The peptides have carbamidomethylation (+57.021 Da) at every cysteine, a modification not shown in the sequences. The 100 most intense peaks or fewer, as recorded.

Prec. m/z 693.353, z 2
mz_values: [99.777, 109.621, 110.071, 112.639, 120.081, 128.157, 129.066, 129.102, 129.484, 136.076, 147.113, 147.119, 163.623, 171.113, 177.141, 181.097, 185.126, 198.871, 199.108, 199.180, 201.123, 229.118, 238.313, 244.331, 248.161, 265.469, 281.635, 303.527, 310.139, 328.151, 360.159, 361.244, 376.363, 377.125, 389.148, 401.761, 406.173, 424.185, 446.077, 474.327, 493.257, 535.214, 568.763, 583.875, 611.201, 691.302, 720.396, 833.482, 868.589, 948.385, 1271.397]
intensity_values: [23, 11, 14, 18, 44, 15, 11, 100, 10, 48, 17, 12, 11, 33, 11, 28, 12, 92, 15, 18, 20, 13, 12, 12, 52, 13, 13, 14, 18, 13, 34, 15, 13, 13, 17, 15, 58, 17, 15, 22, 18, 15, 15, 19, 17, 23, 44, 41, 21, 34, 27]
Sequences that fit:
1. (-17.03)-QNPTELMDLLTK, 99%
Mods: cyclisation to pyroglutamate on the N-terminus
Monoisotopic mass: 1384.6908 Da
Matched intensity: 37%
Protein match: BAT2_N domain-containing protein (A0A3Q0KCD9)
Protein positions: 19-30
Observed mass: 1384.691 Da
Fragment assignments:
129.102  y1-H2O
406.173  b4-H2O
248.161  y2
720.396  y6
833.482  y7
360.159  int LMD
474.327  y4
310.139  int PTE-H2O
147.113  y1
424.185  b4
535.214  b5-H2O
361.244  y3
328.151  int PTE

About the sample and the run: Source organism: Schistosoma mansoni. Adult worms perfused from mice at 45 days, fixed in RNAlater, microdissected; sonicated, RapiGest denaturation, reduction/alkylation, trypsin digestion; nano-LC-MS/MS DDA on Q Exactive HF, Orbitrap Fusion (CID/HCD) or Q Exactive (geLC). The sample: material: esophageal fragment; time: adult, 45 days after mouse infection. Proteolysis: trypsin.